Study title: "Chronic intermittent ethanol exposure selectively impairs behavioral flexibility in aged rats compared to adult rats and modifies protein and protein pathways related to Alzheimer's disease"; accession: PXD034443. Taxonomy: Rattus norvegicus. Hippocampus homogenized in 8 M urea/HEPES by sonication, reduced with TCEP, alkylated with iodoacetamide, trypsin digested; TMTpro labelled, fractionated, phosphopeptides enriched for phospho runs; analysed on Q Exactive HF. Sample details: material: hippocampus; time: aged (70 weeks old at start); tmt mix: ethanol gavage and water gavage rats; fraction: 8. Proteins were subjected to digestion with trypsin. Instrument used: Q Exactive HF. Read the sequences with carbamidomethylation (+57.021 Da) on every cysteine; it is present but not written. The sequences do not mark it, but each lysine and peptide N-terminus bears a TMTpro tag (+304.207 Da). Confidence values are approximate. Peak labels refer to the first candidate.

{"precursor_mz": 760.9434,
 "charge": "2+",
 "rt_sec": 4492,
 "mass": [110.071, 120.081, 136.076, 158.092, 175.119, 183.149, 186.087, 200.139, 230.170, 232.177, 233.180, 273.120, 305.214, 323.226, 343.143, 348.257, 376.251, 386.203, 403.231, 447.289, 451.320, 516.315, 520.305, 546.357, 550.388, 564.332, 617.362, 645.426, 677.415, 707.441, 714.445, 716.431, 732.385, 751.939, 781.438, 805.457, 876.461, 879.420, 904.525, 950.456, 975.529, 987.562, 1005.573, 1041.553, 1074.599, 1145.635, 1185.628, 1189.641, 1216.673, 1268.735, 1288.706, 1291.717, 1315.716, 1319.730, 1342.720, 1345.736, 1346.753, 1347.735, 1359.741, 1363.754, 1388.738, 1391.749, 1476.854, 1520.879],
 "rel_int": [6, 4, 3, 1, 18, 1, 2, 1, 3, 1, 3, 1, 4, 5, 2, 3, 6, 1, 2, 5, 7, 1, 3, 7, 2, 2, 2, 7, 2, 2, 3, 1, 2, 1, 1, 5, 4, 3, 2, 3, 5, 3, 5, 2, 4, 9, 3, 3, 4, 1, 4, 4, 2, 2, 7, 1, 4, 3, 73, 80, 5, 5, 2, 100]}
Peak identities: 1520.879 parent+; 175.119 y1+; 1145.635 y10+; 546.357 b3+; 645.426 b4+; 376.251 b1+; 975.529 y8+; 805.457 b5+; 1005.573 b7+; 447.289 b2+; 1074.599 y9+; 305.214 cleaved tag; 876.461 y7+; 987.562 b7-H2O+; 348.257 a1+; 904.525 b6+; 617.362 y5+; 403.231 y3+; 273.120 y2-NH3+; 751.939 parent-H2O++; 716.431 y6+; 158.092 y1-NH3+; 386.203 y3-NH3+; 516.315 y4+
Candidate sequences:
1. AAVVCVTLLDR - very strong
PTMs: only the fixed ones
Formula: C60[13C]7H118N16[15N]2O19S
Intensity explained: 43%
Backbone bonds with an ion: 9 of 10
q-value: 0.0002
Precursor neutral mass: 1519.872 Da
Stretches of unproven order: L9-D10